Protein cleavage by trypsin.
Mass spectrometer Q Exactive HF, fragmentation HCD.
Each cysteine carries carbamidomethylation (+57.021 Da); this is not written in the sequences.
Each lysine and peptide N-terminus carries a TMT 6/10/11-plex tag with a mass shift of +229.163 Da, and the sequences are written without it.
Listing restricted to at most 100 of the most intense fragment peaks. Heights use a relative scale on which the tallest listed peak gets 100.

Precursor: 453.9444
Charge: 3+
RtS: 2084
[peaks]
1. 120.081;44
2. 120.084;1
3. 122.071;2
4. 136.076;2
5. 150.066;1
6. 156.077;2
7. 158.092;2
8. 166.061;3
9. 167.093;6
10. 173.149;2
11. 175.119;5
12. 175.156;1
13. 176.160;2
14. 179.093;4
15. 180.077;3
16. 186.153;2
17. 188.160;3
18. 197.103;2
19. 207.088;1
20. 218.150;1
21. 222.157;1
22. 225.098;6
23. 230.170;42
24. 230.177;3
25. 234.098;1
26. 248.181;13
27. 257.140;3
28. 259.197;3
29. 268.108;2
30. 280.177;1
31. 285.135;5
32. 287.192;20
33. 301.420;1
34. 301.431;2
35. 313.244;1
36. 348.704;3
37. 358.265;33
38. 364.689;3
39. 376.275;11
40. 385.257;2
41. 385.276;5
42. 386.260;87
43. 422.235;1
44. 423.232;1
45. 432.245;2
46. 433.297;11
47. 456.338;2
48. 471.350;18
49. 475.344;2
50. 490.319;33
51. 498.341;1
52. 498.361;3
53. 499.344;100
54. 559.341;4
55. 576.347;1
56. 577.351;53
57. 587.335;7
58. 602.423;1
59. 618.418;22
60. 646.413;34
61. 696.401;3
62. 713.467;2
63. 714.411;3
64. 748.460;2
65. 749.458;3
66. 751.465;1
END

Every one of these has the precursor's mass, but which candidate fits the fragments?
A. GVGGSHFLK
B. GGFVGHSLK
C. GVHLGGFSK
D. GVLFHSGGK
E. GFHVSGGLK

The answer is D, GVLFHSGGK. b and y ions with a match: 4 for A, 2 for B, 3 for C, 9 for D and 2 for E.

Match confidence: 99%
Peak labels: 120.081 (immonium F), 197.103 (int. HS-CO), 207.088 (int. HS-H2O), 225.098 (int. HS), 230.170 (tag ion), 257.140 (int. FH-CO), 259.197 (a1), 280.177 (y4-H2O++), 285.135 (int. FH), 287.192 (b1), 348.704 (y5-H2O++), 358.265 (a2), 376.275 (y1), 386.260 (b2), 422.235 (y6-H2O++), 433.297 (y2), 471.350 (a3), 490.319 (y3), 499.344 (b3), 559.341 (y4-H2O), 577.351 (y4), 618.418 (a4), 646.413 (b4), 696.401 (y5-H2O), 714.411 (y5)